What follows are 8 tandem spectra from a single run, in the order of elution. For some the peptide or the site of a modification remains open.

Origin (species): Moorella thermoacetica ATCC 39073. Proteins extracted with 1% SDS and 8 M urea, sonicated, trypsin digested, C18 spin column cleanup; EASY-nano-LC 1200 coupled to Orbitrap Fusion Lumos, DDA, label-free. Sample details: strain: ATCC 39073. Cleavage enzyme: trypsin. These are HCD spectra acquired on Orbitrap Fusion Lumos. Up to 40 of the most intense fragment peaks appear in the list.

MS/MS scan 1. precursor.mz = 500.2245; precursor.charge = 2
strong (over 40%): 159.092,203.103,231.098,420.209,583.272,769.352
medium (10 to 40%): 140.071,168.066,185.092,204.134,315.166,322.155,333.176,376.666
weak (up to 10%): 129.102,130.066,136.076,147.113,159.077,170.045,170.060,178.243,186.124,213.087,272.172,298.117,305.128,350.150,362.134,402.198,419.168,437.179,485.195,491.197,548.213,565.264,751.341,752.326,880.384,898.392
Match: TEWYSEGK (confident, 99%)
Marked peaks: {"y1": 147.113, "y2": 204.134, "y3": 333.176, "y4": 420.209, "y5": 583.272, "y6": 769.352, "y7": 898.392, "b2": 231.098, "y1-H2O": 129.102, "y2-H2O": 186.124, "y3-H2O": 315.166, "y4-H2O": 402.198, "y5-H2O": 565.264, "y6-H2O": 751.341, "y6-NH3": 752.326, "y6-NH3²⁺": 376.666, "y7-H2O": 880.384, "b2-H2O": 213.087, "a2": 203.103, "int WY-CO": 322.155, "int WY": 350.150, "int WYS-H2O": 419.168, "int WYS": 437.179, "imm. Y": 136.076, "imm. W": 159.092}

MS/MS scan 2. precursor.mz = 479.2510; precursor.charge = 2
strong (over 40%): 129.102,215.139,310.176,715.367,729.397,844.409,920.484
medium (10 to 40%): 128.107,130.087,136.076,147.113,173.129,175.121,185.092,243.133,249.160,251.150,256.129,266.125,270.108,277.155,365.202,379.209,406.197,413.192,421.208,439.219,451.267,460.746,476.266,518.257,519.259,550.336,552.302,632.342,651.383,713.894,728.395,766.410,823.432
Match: LEYIEYK (confident, 99%)
Marked peaks: {"y1": 147.113, "y2": 310.176, "y3": 439.219, "y4": 552.302, "y5": 715.367, "y6": 844.409, "b2": 243.133, "b3": 406.197, "y1-H2O": 129.102, "y1-NH3": 130.087, "y3-H2O": 421.208, "a2": 215.139, "imm. Y": 136.076}
Apparently also in the isolation window: VTTALHQLKPGDTVYLR, 4+, precursor 478.77. Ions: y1 175.121, y3 451.267, y4 550.336, y5 651.383, y6 766.410, y7 823.432, y8 920.484

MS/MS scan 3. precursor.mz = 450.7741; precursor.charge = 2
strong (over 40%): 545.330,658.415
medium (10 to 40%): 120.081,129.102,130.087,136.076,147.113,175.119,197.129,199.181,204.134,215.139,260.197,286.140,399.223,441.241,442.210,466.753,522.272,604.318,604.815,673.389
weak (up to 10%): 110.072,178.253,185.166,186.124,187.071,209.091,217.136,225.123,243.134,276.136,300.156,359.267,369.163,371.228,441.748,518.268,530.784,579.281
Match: ELIGEVIK (confident, 99%)
Marked peaks: {"y1": 147.113, "y2": 260.197, "y3": 359.267, "y5": 545.330, "y6": 658.415, "b2": 243.134, "y1-H2O": 129.102, "y1-NH3": 130.087, "b2-H2O": 225.123, "a2": 215.139, "int GEV": 286.140, "int IGE": 300.156, "int IGEV": 399.223}

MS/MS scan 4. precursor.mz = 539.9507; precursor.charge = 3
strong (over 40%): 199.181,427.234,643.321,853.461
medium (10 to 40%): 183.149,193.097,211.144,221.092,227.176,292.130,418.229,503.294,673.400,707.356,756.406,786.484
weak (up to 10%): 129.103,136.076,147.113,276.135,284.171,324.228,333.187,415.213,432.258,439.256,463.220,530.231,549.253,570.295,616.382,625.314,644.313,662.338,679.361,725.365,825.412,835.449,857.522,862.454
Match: REEVEISILEEGSK (probable, 90%)
Marked peaks: {"y1": 147.113, "y5": 549.253, "y6": 662.338, "y8": 862.454, "y1-H2O": 129.103, "y6-H2O": 644.313, "b7-H2O": 825.412}
Apparently also in the isolation window: GYALGLAVASR, 2+, precursor 539.31. Ions: b2 221.092, b3 292.130, y3 333.187, y4 432.258, y5 503.294, y6 616.382, y7 673.400, y8 786.484, y9 857.522

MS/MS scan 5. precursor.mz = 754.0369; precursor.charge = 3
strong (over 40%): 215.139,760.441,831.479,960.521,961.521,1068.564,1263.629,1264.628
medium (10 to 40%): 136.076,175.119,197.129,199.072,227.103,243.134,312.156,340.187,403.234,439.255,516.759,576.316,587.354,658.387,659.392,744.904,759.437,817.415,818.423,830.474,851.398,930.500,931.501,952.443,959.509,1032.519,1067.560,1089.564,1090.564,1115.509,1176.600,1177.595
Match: LPGVVHAEDNLYTC[Carbamidomethyl]SQDTLK (possible, 60%); alternatively another sequence or form (possible, 40%)
Marked peaks: {"y7": 851.398, "y8": 952.443, "y9": 1115.509, "b10": 1032.519, "b10²⁺": 516.759, "imm. Y": 136.076}
Apparently also in the isolation window: EISSEEATAAIIDR, 2+, precursor 752.88. Ions: y1 175.119, b2 243.134, y3 403.234, y5 587.354, y6 658.387, y7 759.437, y8 830.474

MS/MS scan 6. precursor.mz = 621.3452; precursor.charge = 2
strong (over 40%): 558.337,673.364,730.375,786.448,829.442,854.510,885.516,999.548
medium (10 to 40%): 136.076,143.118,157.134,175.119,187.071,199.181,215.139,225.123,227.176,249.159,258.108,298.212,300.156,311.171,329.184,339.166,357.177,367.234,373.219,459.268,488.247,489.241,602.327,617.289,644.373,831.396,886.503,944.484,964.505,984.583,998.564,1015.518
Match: ELGIVLEDTPR (probable, 90%)
Marked peaks: {"y1": 175.119, "y3": 373.219, "y4": 488.247, "y5": 617.289, "y6": 730.375, "y7": 829.442, "y9": 999.548, "b3": 300.156, "y6-NH3²⁺": 357.177, "b2-H2O": 225.123, "a2": 215.139}

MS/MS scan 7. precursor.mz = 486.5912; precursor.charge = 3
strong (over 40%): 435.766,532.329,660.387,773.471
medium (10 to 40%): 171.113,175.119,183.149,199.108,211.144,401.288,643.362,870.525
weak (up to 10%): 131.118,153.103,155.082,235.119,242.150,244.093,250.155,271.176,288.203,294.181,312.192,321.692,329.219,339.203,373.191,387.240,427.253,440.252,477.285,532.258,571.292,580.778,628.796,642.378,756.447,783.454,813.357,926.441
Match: LAIPHISTGDMFR (probable, 90%)
Marked peaks: {"y1": 175.119, "y7": 813.357, "y8": 926.441, "y9²⁺": 532.258, "y10²⁺": 580.778, "b5": 532.329}
Apparently also in the isolation window: TPLQMLLR, 2+, precursor 486.29. Ions: b2 199.108, y2 288.203, b3 312.192, y3 401.288, b4 440.252, b5 571.292, y5 660.387, y6 773.471, y7 870.525

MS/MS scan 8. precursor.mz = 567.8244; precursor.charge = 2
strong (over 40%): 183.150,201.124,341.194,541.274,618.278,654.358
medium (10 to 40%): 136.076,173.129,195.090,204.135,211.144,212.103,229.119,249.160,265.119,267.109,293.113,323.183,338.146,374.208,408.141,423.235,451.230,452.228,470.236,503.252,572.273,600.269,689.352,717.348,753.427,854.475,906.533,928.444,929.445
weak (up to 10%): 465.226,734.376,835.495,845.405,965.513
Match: DIAYELLAVK (possible, 60%); alternatively another sequence or form (possible, 40%)
Marked peaks: {"y7": 835.495, "y8": 906.533, "b2": 229.119, "a2": 201.124, "imm. Y": 136.076}